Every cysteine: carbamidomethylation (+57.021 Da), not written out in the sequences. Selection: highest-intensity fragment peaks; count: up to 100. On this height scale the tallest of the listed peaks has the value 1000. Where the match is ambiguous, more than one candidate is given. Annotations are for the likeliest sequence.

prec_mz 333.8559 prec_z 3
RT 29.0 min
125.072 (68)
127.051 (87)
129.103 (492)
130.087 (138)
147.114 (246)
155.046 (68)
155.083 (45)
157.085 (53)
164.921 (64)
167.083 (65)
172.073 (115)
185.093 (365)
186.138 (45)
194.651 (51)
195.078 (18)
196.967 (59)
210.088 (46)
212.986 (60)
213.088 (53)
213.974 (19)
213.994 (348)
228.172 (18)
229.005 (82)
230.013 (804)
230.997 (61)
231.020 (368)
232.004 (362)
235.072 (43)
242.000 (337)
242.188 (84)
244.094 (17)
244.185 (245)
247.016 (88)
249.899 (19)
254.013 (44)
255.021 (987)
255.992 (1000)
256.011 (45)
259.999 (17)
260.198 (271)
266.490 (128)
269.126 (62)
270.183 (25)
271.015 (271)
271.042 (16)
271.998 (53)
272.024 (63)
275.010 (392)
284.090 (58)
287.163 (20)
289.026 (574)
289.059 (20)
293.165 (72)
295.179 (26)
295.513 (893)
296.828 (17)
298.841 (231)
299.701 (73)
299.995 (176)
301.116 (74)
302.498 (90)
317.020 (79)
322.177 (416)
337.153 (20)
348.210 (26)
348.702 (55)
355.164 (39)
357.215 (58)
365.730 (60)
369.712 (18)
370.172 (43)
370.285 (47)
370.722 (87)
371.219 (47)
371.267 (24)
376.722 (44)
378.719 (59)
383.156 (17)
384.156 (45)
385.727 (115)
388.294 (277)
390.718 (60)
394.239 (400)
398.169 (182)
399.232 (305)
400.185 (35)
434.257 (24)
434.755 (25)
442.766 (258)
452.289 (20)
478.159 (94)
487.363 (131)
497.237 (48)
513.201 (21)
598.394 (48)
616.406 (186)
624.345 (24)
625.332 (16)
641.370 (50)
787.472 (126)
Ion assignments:
m/z 147.114: y1 +K
m/z 260.198: y2 +L
m/z 388.294: y3 +K
m/z 194.651: y3^2
m/z 487.363: y4 +V
m/z 244.185: y4^2
m/z 616.406: y5 +E
m/z 365.730: y6^2 +N
m/z 787.472: y7 +G
m/z 394.239: y7^2
m/z 442.766: y8^2 +P
m/z 295.513: y8^3
m/z 213.088: b2 +DP
m/z 384.156: b4 +GN
m/z 513.201: b5 +E
m/z 129.103: y1-18
m/z 130.087: y1-17
m/z 242.188: y2-18
m/z 370.285: y3-18
m/z 371.267: y3-17
m/z 186.138: y3-17^2
m/z 598.394: y5-18
m/z 299.701: y5-18^2
m/z 357.215: y6-17^2
m/z 385.727: y7-17^2
m/z 434.257: y8-17^2
m/z 195.078: b2-18
m/z 185.093: a2
m/z 269.126: internal PGN
m/z 301.116: internal GNE
m/z 398.169: internal PGNE
m/z 400.185: internal GNEV
m/z 497.237: internal PGNEV
m/z 625.332: internal PGNEVK
m/z 434.755: y8-17^2 isotope
Plausible peptides:
- DPGNEVKLK | 99%
Modifications: none | Calculated mass: 998.5397 Da | Precursor mass error: +6.2 ppm | Backbone bonds with an ion: 8 of 8 | Protein match: Enoyl-CoA delta isomerase 2 (ECI2, O75521) | Position in protein: 56-64 | Observed mass: 998.546 Da

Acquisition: The sample is from Homo sapiens. The protease used was trypsin. Fragmentation by HCD.